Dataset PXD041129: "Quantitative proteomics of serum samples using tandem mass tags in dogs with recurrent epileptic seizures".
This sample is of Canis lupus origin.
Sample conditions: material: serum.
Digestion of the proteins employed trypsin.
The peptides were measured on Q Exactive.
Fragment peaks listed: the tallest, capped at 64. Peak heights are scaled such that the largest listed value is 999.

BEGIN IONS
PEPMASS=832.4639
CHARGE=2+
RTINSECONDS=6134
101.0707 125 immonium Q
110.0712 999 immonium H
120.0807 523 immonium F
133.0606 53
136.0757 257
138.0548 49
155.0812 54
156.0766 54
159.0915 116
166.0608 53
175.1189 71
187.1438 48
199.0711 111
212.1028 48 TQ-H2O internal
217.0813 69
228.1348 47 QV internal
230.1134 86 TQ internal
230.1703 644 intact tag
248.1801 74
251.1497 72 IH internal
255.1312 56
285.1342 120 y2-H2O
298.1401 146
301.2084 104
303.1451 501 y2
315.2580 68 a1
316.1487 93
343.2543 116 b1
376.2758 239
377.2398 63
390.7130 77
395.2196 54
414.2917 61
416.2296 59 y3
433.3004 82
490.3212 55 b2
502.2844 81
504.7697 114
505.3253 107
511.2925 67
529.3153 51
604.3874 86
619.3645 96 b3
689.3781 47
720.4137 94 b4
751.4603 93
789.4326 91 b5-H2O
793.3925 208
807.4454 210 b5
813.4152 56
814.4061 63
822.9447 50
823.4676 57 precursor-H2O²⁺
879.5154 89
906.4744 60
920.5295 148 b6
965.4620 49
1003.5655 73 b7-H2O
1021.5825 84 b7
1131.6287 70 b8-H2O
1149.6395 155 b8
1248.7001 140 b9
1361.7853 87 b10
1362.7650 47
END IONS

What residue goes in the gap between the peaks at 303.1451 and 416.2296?
gap=113.0845; residue=leucine or isoleucine (L/I); residue mass=113.0841

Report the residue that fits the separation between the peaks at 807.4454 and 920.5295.
The peaks are 113.0841 apart, matching leucine or isoleucine (L/I) with residue mass 113.0841.

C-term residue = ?
Residue: phenylalanine (F).

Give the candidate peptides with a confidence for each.
(+229.16)-LFETSITQVIHF
Reliability: very strong, 99%